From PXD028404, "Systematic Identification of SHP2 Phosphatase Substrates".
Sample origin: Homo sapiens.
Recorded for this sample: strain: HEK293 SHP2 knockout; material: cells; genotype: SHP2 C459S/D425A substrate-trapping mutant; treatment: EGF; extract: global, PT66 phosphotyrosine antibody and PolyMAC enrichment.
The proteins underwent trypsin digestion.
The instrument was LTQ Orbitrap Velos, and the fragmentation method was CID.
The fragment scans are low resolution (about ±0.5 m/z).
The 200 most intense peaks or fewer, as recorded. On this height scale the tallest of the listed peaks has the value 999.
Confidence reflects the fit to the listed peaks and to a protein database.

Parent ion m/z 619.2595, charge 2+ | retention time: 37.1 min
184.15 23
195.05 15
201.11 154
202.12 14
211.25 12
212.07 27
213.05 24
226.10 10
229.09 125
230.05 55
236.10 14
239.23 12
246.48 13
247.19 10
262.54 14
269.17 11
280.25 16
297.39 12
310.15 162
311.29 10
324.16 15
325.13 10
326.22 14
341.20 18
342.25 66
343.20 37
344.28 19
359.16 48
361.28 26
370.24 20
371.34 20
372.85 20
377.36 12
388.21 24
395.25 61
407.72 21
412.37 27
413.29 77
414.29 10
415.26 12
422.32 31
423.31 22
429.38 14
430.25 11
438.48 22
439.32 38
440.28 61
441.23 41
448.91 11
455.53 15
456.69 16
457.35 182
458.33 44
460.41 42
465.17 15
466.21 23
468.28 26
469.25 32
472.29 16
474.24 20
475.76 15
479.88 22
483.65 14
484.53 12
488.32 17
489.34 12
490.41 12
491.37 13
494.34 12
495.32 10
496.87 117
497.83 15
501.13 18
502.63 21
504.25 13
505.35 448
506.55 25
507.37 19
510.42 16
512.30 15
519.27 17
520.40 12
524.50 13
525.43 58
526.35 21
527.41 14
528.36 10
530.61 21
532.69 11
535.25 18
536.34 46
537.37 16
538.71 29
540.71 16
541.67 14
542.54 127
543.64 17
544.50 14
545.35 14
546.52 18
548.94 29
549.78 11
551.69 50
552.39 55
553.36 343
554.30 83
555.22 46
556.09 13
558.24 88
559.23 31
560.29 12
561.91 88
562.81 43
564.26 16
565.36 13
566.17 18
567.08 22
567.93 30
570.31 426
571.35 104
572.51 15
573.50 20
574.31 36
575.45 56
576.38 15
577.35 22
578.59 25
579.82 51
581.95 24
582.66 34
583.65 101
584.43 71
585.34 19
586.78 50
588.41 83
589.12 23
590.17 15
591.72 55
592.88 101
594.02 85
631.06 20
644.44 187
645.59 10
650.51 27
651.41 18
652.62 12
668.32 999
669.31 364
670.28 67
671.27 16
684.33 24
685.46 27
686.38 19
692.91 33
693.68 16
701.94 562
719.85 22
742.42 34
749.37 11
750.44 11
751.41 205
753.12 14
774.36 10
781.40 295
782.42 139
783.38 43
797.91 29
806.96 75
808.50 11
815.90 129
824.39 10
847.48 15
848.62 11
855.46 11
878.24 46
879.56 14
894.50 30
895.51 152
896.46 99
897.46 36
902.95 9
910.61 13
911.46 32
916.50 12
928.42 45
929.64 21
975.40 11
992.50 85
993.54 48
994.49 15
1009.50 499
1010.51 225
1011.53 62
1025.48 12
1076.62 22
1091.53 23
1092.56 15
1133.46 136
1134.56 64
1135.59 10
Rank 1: DINNIDY[+79.9663]YK, 99%
Mods: phosphorylation on Y7
Molecular formula: C52H77N12O21P
Monoisotopic mass: 1236.5064 Da
Error: -1.6 ppm
Explained intensity: 49%
Source protein: Fibroblast growth factor receptor 2 (FGFR2, P21802)
Organism: Homo sapiens
Interpreted peaks:
| m/z | ion |
|---|---|
| 668.32 | y4 |
| 1009.50 | y7 |
| 505.35 | y7^2 |
| 570.31 | b5 |
| 669.31 | y4 M+1 |
| 553.36 | y3 |
| 781.40 | y5 |
| 1010.51 | y7 M+1 |
| 457.35 | b4 |
| 310.15 | y2 |
| 201.11 | a2 |
| 895.51 | y6 |
| 782.42 | y5 M+1 |
| 229.09 | b2 |
| 571.35 | b5 M+1 |
| 896.46 | y6 M+1 |
| 561.91 | y8^2 |
| 992.50 | y7-NH3 |
| 554.30 | y3 M+1 |
| 440.28 | b4-NH3 |
| 552.39 | b5-H2O |
| 993.54 | y7-NH3 M+1 |
| 928.42 | b7 |
| 458.33 | b4 M+1 |
| 911.46 | b7-NH3 |
| 685.46 | b6 |
| 1091.53 | b8 |
| 1092.56 | b8 M+1 |